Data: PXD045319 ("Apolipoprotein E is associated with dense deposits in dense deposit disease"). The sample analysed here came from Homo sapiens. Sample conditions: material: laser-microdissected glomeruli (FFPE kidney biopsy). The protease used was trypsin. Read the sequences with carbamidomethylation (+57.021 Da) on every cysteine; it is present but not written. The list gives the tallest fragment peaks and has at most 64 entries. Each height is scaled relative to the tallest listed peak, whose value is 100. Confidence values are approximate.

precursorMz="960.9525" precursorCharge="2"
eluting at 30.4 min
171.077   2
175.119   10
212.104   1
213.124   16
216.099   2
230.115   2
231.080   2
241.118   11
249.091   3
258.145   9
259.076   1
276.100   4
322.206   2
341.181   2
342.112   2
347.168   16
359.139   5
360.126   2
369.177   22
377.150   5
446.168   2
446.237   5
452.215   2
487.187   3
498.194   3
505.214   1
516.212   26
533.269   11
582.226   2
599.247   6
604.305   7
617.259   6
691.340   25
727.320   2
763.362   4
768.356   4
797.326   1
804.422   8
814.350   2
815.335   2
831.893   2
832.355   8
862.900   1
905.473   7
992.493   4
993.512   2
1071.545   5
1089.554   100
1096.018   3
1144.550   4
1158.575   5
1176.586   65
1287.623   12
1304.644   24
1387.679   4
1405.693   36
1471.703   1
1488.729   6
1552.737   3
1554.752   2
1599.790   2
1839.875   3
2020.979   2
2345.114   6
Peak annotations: y1 175.119, y3 347.168, y4 446.237, y5 533.269, y6 604.305, y7 691.340, y8 804.422, y9 905.473, y10 992.493, y11 1089.554, y12 1176.586, y13 1304.644, y14 1405.693, b4 516.212, b5 617.259, b7 832.355, y11-H2O 1071.545, y12-H2O 1158.575, y13-NH3 1287.623, y14-H2O 1387.679, b5-H2O 599.247, int TQ-H2O 212.104, int QS 216.099, int TQ 230.115, int ASV 258.145
Peptide: [Formyl]-DIQMTQSPSTLSASVGDR [0.80]
Neutral mass: 1919.890 Da